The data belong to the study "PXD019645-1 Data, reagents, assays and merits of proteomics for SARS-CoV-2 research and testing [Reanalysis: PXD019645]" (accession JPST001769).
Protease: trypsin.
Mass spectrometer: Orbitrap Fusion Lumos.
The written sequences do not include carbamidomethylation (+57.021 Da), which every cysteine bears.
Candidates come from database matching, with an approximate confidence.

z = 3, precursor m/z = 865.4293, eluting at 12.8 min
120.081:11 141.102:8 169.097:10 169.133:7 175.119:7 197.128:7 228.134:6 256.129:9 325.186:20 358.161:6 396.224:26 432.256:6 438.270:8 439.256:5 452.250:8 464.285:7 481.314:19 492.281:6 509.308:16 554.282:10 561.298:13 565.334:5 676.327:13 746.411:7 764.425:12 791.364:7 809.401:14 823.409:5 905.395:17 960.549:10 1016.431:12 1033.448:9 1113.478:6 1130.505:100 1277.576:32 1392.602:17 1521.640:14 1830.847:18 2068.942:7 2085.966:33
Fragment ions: y1 at 175.119; y3 at 432.256; y4 at 561.298; y5 at 676.327; y7 at 905.395; y8 at 1033.448; y9 at 1130.505; y10 at 1277.576; y11 at 1392.602; y12 at 1521.640; y15 at 1830.847; y18 at 2085.966; y21^3 at 809.401; b2 at 169.097; b4 at 396.224; b5 at 509.308; b8 at 764.425; b10 at 960.549; y8-17 at 1016.431; y9-17 at 1113.478; y18-17 at 2068.942; b5-17 at 492.281; b8-18 at 746.411; a2 at 141.102; a5 at 481.314; internal PV-28 at 169.133; internal PV at 197.128; internal LN at 228.134; internal PGT at 256.129; internal PLN at 325.186; internal LED at 358.161; internal PLNI at 438.270; internal PVLE at 439.256; internal PGTPV at 452.250; internal PVLED at 554.282; internal PGTPVL at 565.334; imm. F at 120.081
Call: APLNIPGTPVLEDFPQNDDEKER
Confidence in the match: very strong
Other possibilities: none in contention
Mods: none; Calculated monoisotopic mass: 2593.2660 Da; Share of listed intensity explained: 96%; Bond coverage: 15 of 22; Neutral mass: 2593.266 Da; Order taken from the database: A1-P2, L3-N4, P6-T8, P9-V10, N17-D18, K21-E22